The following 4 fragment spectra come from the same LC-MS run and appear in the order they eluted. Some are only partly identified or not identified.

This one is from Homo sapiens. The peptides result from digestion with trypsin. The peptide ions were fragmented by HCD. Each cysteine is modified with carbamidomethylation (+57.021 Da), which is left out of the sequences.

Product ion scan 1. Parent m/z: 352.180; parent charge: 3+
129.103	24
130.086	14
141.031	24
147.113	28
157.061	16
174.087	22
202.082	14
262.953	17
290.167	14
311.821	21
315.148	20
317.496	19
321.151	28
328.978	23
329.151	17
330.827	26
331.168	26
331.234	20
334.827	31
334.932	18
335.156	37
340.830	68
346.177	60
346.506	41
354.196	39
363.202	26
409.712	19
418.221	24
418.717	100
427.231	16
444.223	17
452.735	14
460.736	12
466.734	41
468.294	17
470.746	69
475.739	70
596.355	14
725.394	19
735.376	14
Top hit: NSQEQHALK
Probability correct: 0.99
Mods: none | Chemical formula: C43H71N15O16 | Intensity explained: 49% | Backbone bonds with an ion: 7 of 8 | Observed mass: 1053.518 Da
Ion assignments: 129.103 y1-H2O; 130.086 y1-NH3; 147.113 y1; 174.087 a2; 202.082 b2; 290.167 y5-NH3(2+); 331.234 y3; 346.177 p-H2O(3+); 346.506 p-NH3(3+); 354.196 y6-H2O(2+); 363.202 y6(2+); 418.221 y7-H2O(2+); 418.717 y7-NH3(2+); 427.231 y7(2+); 468.294 y4; 470.746 y8(2+); 596.355 y5; 725.394 y6

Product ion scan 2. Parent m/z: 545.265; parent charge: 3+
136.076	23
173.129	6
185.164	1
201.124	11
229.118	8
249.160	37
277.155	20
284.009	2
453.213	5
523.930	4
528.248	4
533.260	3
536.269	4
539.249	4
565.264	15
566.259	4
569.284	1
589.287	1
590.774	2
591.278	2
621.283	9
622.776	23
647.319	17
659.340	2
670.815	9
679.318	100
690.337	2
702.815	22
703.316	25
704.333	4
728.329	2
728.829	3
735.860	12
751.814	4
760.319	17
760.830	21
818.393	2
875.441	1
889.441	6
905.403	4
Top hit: YLLDGM(+15.99)RAEEHQR
Probability correct: 0.90
Mods: oxidation on M6 | Chemical formula: C68H108N22O23S | Intensity explained: 64% | Backbone bonds with an ion: 5 of 12 | Observed mass: 1632.773 Da
Ion assignments: 136.076 immonium Y; 201.124 internal LD-CO; 229.118 internal LD; 249.160 a2; 277.155 b2; 453.213 y11(3+); 523.930 p-CH4SO(3+); 533.260 b9(2+); 565.264 y9(2+); 569.284 y4; 590.774 y10-CH4SO(2+); 591.278 y10-CH4SO(2+) 13C; 622.776 y10(2+); 647.319 y11-CH4SO(2+); 679.318 y11(2+); 735.860 y12(2+)

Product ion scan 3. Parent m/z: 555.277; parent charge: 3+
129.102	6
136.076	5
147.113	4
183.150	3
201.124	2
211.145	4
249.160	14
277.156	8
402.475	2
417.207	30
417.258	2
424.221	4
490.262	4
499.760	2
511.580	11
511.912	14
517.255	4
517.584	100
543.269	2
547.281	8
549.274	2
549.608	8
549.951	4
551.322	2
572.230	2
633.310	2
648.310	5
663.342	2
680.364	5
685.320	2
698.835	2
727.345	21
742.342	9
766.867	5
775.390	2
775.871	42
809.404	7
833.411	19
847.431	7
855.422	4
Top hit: IPGTSN(+0.98)NGLEEEFKK
Probability correct: 0.75
Close rivals: IPGTSNN(+0.98)GLEEEFKK (prob. 0.25)
The doubt is over which residue is modified.
Observed mass: 1662.809 Da
Ion assignments for the leading candidate: 129.102 y1-H2O; 147.113 y1; 183.150 a2; 211.145 b2; 490.262 y8(2+); 517.584 y14(3+); 547.281 y9(2+); 549.274 p-H2O(3+); 549.608 p-NH3(3+); 551.322 y4; 572.230 internal PGTSN(+0.98)N; 648.310 y11(2+); 663.342 y5-NH3; 680.364 y5; 685.320 b7; 698.835 y12(2+); 727.345 y13(2+); 742.342 b8; 766.867 y14-H2O(2+); 775.871 y14(2+); 809.404 y6; 855.422 b9

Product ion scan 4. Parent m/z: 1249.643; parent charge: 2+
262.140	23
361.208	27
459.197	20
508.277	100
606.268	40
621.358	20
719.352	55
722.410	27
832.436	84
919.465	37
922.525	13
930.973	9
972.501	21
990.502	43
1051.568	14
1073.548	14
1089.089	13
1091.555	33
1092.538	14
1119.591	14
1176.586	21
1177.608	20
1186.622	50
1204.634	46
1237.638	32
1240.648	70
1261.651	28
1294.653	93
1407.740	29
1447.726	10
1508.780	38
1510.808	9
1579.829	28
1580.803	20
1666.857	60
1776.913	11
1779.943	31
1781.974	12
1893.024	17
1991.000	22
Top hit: YGTHFLLSATLGGEESLTIFVDK
Probability correct: 0.99
Mods: none | Chemical formula: C115H176N26O36 | Intensity explained: 91% | Backbone bonds with an ion: 18 of 22 | Observed mass: 2497.271 Da
Ion assignments: 262.140 y2; 361.208 y3; 459.197 b4; 508.277 y4; 606.268 b5; 621.358 y5; 719.352 b6; 722.410 y6; 832.436 b7; 919.465 b8; 922.525 y8; 972.501 b9-H2O; 990.502 b9; 1051.568 y9; 1073.548 b10-H2O; 1089.089 y20(2+); 1091.555 b10; 1176.586 b22(2+); 1186.622 b11-H2O; 1204.634 b11; 1237.638 y11; 1240.648 p-H2O(2+); 1261.651 b12; 1294.653 y12; 1407.740 y13; 1447.726 b14; 1508.780 y14; 1579.829 y15; 1666.857 y16; 1779.943 y17; 1893.024 y18; 1991.000 b19